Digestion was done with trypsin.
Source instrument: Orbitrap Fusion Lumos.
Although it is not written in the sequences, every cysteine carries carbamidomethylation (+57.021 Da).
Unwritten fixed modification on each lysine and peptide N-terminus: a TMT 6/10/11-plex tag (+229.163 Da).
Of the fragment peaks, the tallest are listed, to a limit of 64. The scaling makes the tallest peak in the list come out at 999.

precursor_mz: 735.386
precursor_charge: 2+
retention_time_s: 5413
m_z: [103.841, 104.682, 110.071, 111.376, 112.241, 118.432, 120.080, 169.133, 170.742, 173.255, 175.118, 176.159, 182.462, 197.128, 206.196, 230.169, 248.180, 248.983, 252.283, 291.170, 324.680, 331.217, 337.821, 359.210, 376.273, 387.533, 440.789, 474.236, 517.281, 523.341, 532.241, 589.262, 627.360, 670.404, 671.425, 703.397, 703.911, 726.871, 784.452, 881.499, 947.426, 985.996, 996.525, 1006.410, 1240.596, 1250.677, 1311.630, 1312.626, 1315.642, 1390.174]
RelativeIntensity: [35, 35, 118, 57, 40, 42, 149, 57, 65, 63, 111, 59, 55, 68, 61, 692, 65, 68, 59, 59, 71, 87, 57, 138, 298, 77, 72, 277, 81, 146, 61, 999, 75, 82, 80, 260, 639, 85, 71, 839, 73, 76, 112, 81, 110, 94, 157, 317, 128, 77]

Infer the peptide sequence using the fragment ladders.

The precursor sits at m/z 735.386 with charge 2+, so the neutral mass is 1468.757 Da.

y ladder, read from the C-terminal end, beginning with water plus a proton (19.018):
y1 376.273: +357.255 = K(+229.16)
y2 523.341: +147.068 = F
y3 670.404: +147.063 = F
y4 784.452: +114.048 = N
y5 881.499: +97.047 = P
y6 996.525: +115.026 = D
From: last y ion; to: whole peptide (MH+); difference: 473.24 = a gap that may be D + E, or M(+15.99) + P, after taking off the terminal +229.16 (this step gives no order)

b ions: N-terminus first, starting mass one proton (1.007):
b1 359.210: +358.203 = E with the terminal +229.16
b2 474.236: +115.026 = D
b3 589.262: +115.026 = D
b ion 947.426: +358.164 = a gap of unknown composition
Subtracting water and the last b ion from MH+: 504.33 = a gap that may be F + K(+229.16) (this step gives no order)

Peptide matched to the spectrum: EDDPNFFK, computed mass 1468.760 Da.

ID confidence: 99%
Matched peaks: 120.080: immonium F, 230.169: whole tag, 331.217: a1, 359.210: b1, 376.273: y1, 474.236: b2, 523.341: y2, 589.262: b3, 670.404: y3, 726.871: prec-NH3 2+, 784.452: y4, 881.499: y5, 947.426: b6, 996.525: y6